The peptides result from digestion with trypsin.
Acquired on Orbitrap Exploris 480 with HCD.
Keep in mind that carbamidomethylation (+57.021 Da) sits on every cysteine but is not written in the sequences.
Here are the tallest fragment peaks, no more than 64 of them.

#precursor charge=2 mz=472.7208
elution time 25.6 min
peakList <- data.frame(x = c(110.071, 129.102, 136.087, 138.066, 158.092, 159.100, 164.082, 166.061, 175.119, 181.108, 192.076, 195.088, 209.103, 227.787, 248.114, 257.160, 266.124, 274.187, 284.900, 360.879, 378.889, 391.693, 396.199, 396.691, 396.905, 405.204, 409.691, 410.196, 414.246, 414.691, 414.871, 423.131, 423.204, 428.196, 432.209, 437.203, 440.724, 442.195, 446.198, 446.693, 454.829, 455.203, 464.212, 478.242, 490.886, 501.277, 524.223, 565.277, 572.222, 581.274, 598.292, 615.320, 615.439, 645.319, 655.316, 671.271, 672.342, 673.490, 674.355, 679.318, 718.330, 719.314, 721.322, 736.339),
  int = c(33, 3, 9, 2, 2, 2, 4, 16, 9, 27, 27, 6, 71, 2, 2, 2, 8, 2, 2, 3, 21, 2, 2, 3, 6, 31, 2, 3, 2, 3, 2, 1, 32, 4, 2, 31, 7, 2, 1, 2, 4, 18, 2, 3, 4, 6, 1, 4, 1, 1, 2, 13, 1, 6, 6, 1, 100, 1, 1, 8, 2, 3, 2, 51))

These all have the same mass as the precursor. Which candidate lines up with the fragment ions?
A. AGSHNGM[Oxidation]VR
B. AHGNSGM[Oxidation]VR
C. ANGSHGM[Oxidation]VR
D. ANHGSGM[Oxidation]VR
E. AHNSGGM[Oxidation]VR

The answer is B. Tally of matched b and y ions: 5 for A, 10 for B, 5 for C, 6 for D and 7 for E.

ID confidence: secure
Peaks accounted for: 175.119 [y1] | 274.187 [y2] | 478.242 [y4] | 565.277 [y5] | 679.318 [y6] | 736.339 [y7] | 437.203 [y8(2+)] | 209.103 [b2] | 266.124 [b3] | 524.223 [b6] | 158.092 [y1-NH3] | 257.160 [y2-NH3] | 414.246 [y4-CH4SO] | 501.277 [y5-CH4SO] | 615.320 [y6-CH4SO] | 672.342 [y7-CH4SO] | 718.330 [y7-H2O] | 719.314 [y7-NH3] | 405.204 [y8-CH4SO(2+)] | 428.196 [y8-H2O(2+)] | 248.114 [b3-H2O] | 181.108 [a2] | 440.724 [parent-CH4SO(2+)] | 464.212 [parent-NH3(2+)] | 195.088 [int(HG)] | 110.071 [immonium H]